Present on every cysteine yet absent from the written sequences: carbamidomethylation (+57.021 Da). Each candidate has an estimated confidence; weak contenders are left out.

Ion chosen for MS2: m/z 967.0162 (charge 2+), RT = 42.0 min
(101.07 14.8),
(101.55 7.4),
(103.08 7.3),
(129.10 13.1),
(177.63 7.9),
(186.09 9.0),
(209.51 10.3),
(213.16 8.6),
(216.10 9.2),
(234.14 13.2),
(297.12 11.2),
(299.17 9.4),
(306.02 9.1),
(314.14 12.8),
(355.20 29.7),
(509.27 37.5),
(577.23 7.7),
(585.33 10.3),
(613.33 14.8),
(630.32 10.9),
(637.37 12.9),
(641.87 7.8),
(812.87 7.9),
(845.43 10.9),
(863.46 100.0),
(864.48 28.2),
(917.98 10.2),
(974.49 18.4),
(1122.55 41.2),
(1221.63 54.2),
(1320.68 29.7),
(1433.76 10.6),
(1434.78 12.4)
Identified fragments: y2 at 234.14, y4 at 509.27, y5 at 637.37, y7 at 863.46, y9 at 1122.55, y10 at 1221.63, y11 at 1320.68, b6 at 613.33, y1-18 at 129.10, y8-17 at 974.49, a6 at 585.33, int(QG) at 186.09, int(LV) at 213.16, int(SQ) at 216.10, int(GQL) at 299.17, int(QGQ) at 314.14, int(PEK) at 355.20, Q immonium at 101.07
Match: VSQGQLVVMQPEKFQSK
Match confidence: confident
Other possibilities: none in contention
Modifications: none
Theoretical neutral mass: 1932.0139 Da
Error: +2.0 ppm
Share of listed intensity explained: 73%
Backbone bonds with an ion: 7 of 16
Protein: Protein disulfide-isomerase A4 (PDIA4, P13667)
Neutral mass: 1932.018 Da
Order not fixed by the main ion series: V1-L6, M9-Q10, P11-E12, F14-Q15, S16-K17

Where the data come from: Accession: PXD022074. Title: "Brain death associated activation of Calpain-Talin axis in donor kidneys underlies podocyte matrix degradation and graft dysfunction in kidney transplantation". Biological source: Homo sapiens. Experimental condition: run type: fraction series; material: kidney cortex biopsy, pooled; fraction: gel slice 10. Peptides were generated by digestion with trypsin. Spectra were acquired on Q Exactive HF.